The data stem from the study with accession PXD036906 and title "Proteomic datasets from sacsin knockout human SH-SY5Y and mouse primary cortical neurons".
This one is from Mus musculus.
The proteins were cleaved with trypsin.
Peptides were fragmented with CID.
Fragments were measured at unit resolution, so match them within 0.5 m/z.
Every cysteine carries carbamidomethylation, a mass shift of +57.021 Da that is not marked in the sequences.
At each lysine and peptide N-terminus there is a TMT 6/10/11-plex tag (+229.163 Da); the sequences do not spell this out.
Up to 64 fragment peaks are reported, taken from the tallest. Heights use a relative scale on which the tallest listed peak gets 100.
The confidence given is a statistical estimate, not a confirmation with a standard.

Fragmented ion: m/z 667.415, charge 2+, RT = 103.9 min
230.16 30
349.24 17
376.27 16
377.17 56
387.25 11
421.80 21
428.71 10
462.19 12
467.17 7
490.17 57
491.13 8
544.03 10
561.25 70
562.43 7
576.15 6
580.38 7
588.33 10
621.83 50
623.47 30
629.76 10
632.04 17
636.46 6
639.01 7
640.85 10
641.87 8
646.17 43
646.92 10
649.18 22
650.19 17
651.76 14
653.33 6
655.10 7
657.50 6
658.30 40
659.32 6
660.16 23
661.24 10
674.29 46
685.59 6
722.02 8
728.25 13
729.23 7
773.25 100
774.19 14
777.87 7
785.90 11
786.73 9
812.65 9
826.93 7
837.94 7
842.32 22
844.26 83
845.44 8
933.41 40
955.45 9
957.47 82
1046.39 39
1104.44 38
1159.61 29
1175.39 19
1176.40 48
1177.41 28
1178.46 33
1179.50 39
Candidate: FLALVCILR 99%
Modified residues: only the fixed ones
Molecular formula: C60[13C]4H109N14[15N]O13S
Calculated mass: 1332.8155 Da
Precursor neutral mass: 1332.815 Da
Fragment matches: y5 (660.16) | y6 (773.25) | y6++ (387.25) | y7 (844.26) | y8 (957.47) | b1 (377.17) | b2 (490.17) | b4 (674.29) | b6 (933.41) | b7 (1046.39) | b8 (1159.61) | a1 (349.24) | a2 (462.19) | y4 or b3 (561.25) | prec-H2O++ (658.30) | b2 isotope (491.13) | y5 isotope (661.24) | y6 isotope (774.19) | y7 isotope (845.44)